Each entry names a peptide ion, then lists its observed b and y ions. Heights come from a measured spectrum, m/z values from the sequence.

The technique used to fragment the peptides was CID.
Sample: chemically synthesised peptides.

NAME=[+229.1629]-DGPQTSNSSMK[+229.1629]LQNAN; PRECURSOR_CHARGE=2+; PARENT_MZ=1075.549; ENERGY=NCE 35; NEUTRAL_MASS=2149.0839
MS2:
• 345.197 — 30.0 b_1
• 402.219 — 6.0 b_2
• 446.199 — 1.0 y_4
• 559.283 — 2.0 y_5
• 627.330 — 13.0 b_4
• 668.348 — 3.0 y_10(2+)
• 728.378 — 7.0 b_5
• 762.388 — 1.0 y_12(2+)
• 796.411 — 53.0 b_11(2+)
• 815.410 — 6.0 b_6
• 852.953 — 38.0 b_12(2+)
• 903.454 — 13.0 y_15(2+)
• 916.541 — 43.0 y_6
• 916.982 — 29.0 b_13(2+)
• 929.453 — 12.0 b_7
• 974.004 — 79.0 b_14(2+)
• 1009.523 — 100.0 b_15(2+)
• 1016.485 — 10.0 b_8
• 1047.582 — 6.0 y_7
• 1103.517 — 4.0 b_9
• 1134.614 — 3.0 y_8
• 1221.646 — 4.0 y_9
• 1234.557 — 8.0 b_10
• 1335.689 — 9.0 y_10
• 1422.721 — 5.0 y_11
• 1523.769 — 4.0 y_12
• 1591.815 — 5.0 b_11
• 1704.899 — 3.0 b_12
• 1748.880 — 2.0 y_14
• 1805.901 — 17.0 y_15
END

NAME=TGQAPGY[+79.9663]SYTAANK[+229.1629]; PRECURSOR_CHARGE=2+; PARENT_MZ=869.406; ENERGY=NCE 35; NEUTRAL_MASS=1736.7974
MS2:
• 358.172 — 3.0 b_4
• 376.276 — 4.0 y_1
• 490.319 — 4.0 y_2
• 561.356 — 7.0 y_3
• 632.393 — 5.0 y_4
• 642.297 — 1.0 y_9(2+)
• 690.824 — 100.0 y_10(2+)
• 726.342 — 21.0 y_11(2+)
• 733.441 — 6.0 y_5
• 755.276 — 3.0 b_7
• 790.371 — 2.0 y_12(2+)
• 818.882 — 1.0 y_13(2+)
• 842.308 — 2.0 b_8
• 896.504 — 3.0 y_6
• 983.536 — 7.0 y_7
• 1005.371 — 2.0 b_9
• 1106.419 — 1.0 b_10
• 1177.456 — 2.0 b_11
• 1226.566 — 1.0 y_8
• 1248.493 — 2.0 b_12
• 1283.587 — 2.0 y_9
• 1362.536 — 2.0 b_13
• 1380.640 — 14.0 y_10
END

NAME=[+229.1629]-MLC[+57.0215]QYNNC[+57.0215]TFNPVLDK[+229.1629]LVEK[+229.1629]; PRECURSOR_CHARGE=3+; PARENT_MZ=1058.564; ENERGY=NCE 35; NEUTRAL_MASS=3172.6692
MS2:
• 359.239 — 2.0 y_4(2+)
• 361.211 — 14.3 b_1
• 376.276 — 28.6 y_1
• 474.295 — 22.4 b_2
• 505.318 — 28.6 y_2
• 537.868 — 100.0 y_5(2+)
• 595.381 — 12.2 y_6(2+)
• 604.387 — 26.5 y_3
• 634.325 — 26.5 b_3
• 651.924 — 19.4 y_7(2+)
• 701.458 — 5.1 y_8(2+)
• 717.471 — 31.6 y_4
• 749.984 — 83.7 y_9(2+)
• 762.384 — 43.9 b_4
• 807.006 — 33.7 y_10(2+)
• 880.540 — 18.4 y_11(2+)
• 925.447 — 40.8 b_5
• 931.064 — 14.3 y_12(2+)
• 1011.079 — 31.6 y_13(2+)
• 1039.490 — 31.6 b_6
• 1068.100 — 5.1 y_14(2+)
• 1074.729 — 37.7 y_5
• 1125.122 — 22.4 y_15(2+)
• 1153.533 — 29.6 b_7
• 1189.756 — 38.8 y_6
• 1206.654 — 33.7 y_16(2+)
• 1229.110 — 36.7 b_16(2+)
• 1270.683 — 14.3 y_17(2+)
• 1285.652 — 38.8 b_17(2+)
• 1302.840 — 37.7 y_7
• 1313.564 — 15.3 b_8
• 1335.186 — 16.3 b_18(2+)
• 1350.698 — 32.6 y_18(2+)
• 1399.708 — 61.2 b_19(2+)
• 1401.908 — 11.2 y_8
• 1407.240 — 27.5 y_19(2+)
• 1414.611 — 14.3 b_9
• 1498.961 — 47.9 y_9
• 1561.680 — 15.3 b_10
• 1613.004 — 12.2 y_10
• 1675.723 — 31.6 b_11
• 1760.072 — 4.1 y_11
• 1772.776 — 3.1 b_12
• 1861.120 — 2.0 y_12
• 1871.844 — 6.1 b_13
• 1984.928 — 3.1 b_14
END

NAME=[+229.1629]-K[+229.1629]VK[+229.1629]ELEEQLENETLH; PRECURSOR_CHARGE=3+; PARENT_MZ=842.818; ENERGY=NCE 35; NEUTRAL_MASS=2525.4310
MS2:
• 269.161 — 3.6 y_2
• 343.752 — 1.2 b_2(2+)
• 370.208 — 3.6 y_3
• 499.251 — 1.2 y_4
• 522.381 — 3.6 b_3(2+)
• 587.428 — 22.6 b_1
• 613.294 — 7.1 y_5
• 621.286 — 2.4 y_10(2+)
• 643.444 — 8.3 b_5(2+)
• 677.828 — 2.4 y_11(2+)
• 686.497 — 2.4 b_2
• 707.965 — 20.2 b_6(2+)
• 742.337 — 4.8 y_6
• 772.487 — 26.2 b_7(2+)
• 855.421 — 2.4 y_7
• 893.058 — 34.5 b_9(2+)
• 920.978 — 1.2 y_13(2+)
• 957.579 — 73.8 b_10(2+)
• 970.512 — 3.6 y_14(2+)
• 983.479 — 2.4 y_8
• 1014.601 — 41.7 b_11(2+)
• 1043.754 — 3.6 b_3
• 1079.122 — 83.3 b_12(2+)
• 1112.522 — 9.5 y_9
• 1129.646 — 100.0 b_13(2+)
• 1172.797 — 15.5 b_4
• 1186.188 — 96.4 b_14(2+)
• 1354.649 — 2.4 y_11
• 1414.924 — 2.4 b_6
• 1543.966 — 1.2 b_7
END

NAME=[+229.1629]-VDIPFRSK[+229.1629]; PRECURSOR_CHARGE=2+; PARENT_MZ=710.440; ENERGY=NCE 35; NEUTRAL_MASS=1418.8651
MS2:
• 329.239 — 4.0 b_1
• 376.276 — 7.0 y_1
• 432.269 — 6.0 y_5(2+)
• 444.266 — 38.0 b_2
• 463.308 — 5.0 y_2
• 479.290 — 2.0 b_6(2+)
• 488.811 — 100.0 y_6(2+)
• 546.324 — 4.0 y_7(2+)
• 557.350 — 10.0 b_3
• 619.409 — 2.0 y_3
• 654.402 — 1.0 b_4
• 801.471 — 2.0 b_5
• 863.530 — 17.0 y_5
• 957.572 — 2.0 b_6
• 976.614 — 28.0 y_6
• 1044.604 — 2.0 b_7
• 1091.641 — 8.0 y_7
END

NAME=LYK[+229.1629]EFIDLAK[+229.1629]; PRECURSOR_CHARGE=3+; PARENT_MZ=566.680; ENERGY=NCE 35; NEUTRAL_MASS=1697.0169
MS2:
• 277.155 — 3.0 b_2
• 317.710 — 2.0 b_3(2+)
• 376.276 — 59.0 y_1
• 382.231 — 2.0 b_4(2+)
• 394.758 — 2.0 y_5(2+)
• 447.313 — 100.0 y_2
• 455.765 — 12.0 b_5(2+)
• 468.292 — 3.0 y_6(2+)
• 512.307 — 42.0 b_6(2+)
• 532.813 — 3.0 y_7(2+)
• 560.397 — 19.0 y_3
• 569.821 — 7.0 b_7(2+)
• 626.363 — 54.0 b_8(2+)
• 634.413 — 15.0 b_3
• 661.882 — 31.0 b_9(2+)
• 675.424 — 69.0 y_4
• 711.442 — 8.0 y_8(2+)
• 763.455 — 10.0 b_4
• 788.508 — 20.0 y_5
• 910.524 — 10.0 b_5
• 935.576 — 1.0 y_6
• 1023.608 — 1.0 b_6
• 1138.635 — 2.0 b_7
END

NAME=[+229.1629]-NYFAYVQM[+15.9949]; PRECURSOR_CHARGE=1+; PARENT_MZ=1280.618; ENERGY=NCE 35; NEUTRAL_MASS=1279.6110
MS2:
• 507.276 — 8.0 b_2
• 654.345 — 18.0 b_3
• 725.382 — 32.0 b_4
• 888.445 — 65.0 b_5
• 937.412 — 1.0 y_7
• 987.514 — 100.0 b_6
• 1115.572 — 71.0 b_7
END

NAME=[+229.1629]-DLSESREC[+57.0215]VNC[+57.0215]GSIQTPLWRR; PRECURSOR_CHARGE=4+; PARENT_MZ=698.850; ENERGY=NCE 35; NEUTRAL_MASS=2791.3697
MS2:
• 345.197 — 9.0 b_1
• 364.222 — 5.0 y_5(2+)
• 414.746 — 2.0 y_6(2+)
• 458.281 — 5.0 b_2
• 459.248 — 3.0 b_6(2+)
• 478.775 — 2.0 y_7(2+)
• 496.589 — 1.0 y_12(3+)
• 517.299 — 3.0 y_3
• 523.769 — 4.0 b_7(2+)
• 529.612 — 2.0 y_13(3+)
• 535.317 — 3.0 y_8(2+)
• 545.313 — 8.0 b_3
• 578.833 — 3.0 y_9(2+)
• 582.956 — 1.0 y_14(3+)
• 603.785 — 5.0 b_8(2+)
• 607.344 — 7.0 y_10(2+)
• 625.970 — 2.0 y_15(3+)
• 630.383 — 3.0 y_4
• 653.319 — 8.0 b_9(2+)
• 674.356 — 42.0 b_4
• 678.004 — 19.0 y_16(3+)
• 687.359 — 16.0 y_11(2+)
• 707.014 — 100.0 y_17(3+)
• 710.340 — 20.0 b_10(2+)
• 727.436 — 8.0 y_5
• 744.380 — 13.0 y_12(2+)
• 750.029 — 3.0 y_18(3+)
• 761.388 — 4.0 b_5
• 779.039 — 4.0 y_19(3+)
• 790.356 — 4.0 b_11(2+)
• 793.915 — 9.0 y_13(2+)
• 816.734 — 11.0 y_20(3+)
• 818.866 — 12.0 b_12(2+)
• 828.484 — 5.0 y_6
• 862.383 — 29.0 b_13(2+)
• 873.930 — 40.0 y_14(2+)
• 917.489 — 1.0 b_6
• 918.924 — 6.0 b_14(2+)
• 938.451 — 11.0 y_15(2+)
• 956.542 — 2.0 y_7
• 982.954 — 6.0 b_15(2+)
• 1033.478 — 4.0 b_16(2+)
• 1138.546 — 2.0 b_18(2+)
• 1231.586 — 1.0 b_19(2+)
END

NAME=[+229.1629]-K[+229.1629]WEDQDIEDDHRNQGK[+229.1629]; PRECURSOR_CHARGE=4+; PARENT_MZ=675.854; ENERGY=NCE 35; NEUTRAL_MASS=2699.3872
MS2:
• 416.254 — 1.0 y_5(2+)
• 433.297 — 1.0 y_2
• 451.779 — 2.0 b_3(2+)
• 484.783 — 100.0 y_6(2+)
• 509.292 — 18.0 b_4(2+)
• 542.296 — 8.0 y_7(2+)
• 561.356 — 1.0 y_3
• 573.321 — 2.0 b_5(2+)
• 587.428 — 1.0 b_1
• 599.810 — 3.0 y_8(2+)
• 630.835 — 9.0 b_6(2+)
• 643.303 — 3.0 y_14(3+)
• 664.331 — 2.0 y_9(2+)
• 687.377 — 2.0 b_7(2+)
• 720.873 — 3.0 y_10(2+)
• 751.898 — 4.0 b_8(2+)
• 809.412 — 14.0 b_9(2+)
• 842.416 — 4.0 y_12(2+)
• 866.925 — 47.0 b_10(2+)
• 935.455 — 1.0 b_11(2+)
• 1017.577 — 1.0 b_4
END

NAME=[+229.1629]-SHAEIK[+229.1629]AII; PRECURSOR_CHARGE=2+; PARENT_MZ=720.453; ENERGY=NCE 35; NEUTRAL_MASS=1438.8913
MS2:
• 316.223 — 2.0 y_3
• 317.202 — 4.0 b_1
• 393.786 — 1.0 y_5(2+)
• 454.261 — 8.0 b_2
• 458.307 — 8.0 y_6(2+)
• 525.298 — 9.0 b_3
• 562.845 — 26.0 b_6(2+)
• 598.364 — 63.0 b_7(2+)
• 654.341 — 100.0 b_4
• 673.481 — 13.0 y_4
• 767.425 — 6.0 b_5
• 786.565 — 10.0 y_5
• 915.608 — 8.0 y_6
• 986.645 — 11.0 y_7
• 1123.704 — 7.0 y_8
• 1124.683 — 3.0 b_6
END